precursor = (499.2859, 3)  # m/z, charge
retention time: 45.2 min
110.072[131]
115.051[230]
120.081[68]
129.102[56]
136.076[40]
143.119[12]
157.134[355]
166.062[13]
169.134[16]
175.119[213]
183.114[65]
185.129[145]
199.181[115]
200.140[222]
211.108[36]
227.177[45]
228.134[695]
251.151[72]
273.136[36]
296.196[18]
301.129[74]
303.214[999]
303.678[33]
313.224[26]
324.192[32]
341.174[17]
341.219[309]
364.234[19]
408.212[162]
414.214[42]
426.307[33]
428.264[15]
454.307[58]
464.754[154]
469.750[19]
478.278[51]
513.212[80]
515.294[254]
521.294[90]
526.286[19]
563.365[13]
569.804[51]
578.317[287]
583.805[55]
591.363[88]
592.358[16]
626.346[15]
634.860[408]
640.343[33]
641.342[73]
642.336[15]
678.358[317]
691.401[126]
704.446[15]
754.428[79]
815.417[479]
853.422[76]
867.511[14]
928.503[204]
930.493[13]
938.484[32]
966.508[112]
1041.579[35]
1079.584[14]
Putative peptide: [Carbamyl]-ALLNILHYPDKR
Estimated confidence: 0.45
Alternatives: [Carbamyl]-ALLNIIHYPDKR [0.45]
Labelled peaks (first sequence):
175.119  y1+
303.214  y2+
515.294  y4+
678.358  y5+
815.417  y6+
408.212  y6++
928.503  y7+
464.754  y7++
1041.579  y8+
521.294  y8++
578.317  y9++
634.860  y10++
691.401  y11++
115.051  b1+
228.134  b2+
341.219  b3+
569.804  y9-NH3++
626.346  y10-NH3++
200.140  a2+
313.224  a3+
199.181  internal LL-CO
227.177  internal LL
251.151  internal LH
273.136  internal HY-CO
301.129  internal HY
364.234  internal ILH
414.214  internal LHY
478.278  internal NILH
513.212  internal HYPD
110.072  immonium H
136.076  immonium Y

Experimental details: Biological source: Burkholderia sp. H5.7(2011). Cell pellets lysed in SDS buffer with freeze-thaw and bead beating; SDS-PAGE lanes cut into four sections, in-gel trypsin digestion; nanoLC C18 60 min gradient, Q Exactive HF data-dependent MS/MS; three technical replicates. Sample conditions: strain: SRS-46; genome: SAMN08567954; material: cells; treatment: untreated (no uranium); dose: 0 µM uranium; time: 1 day; medium: 4 M medium with 0.04% yeast extract. Digest: trypsin.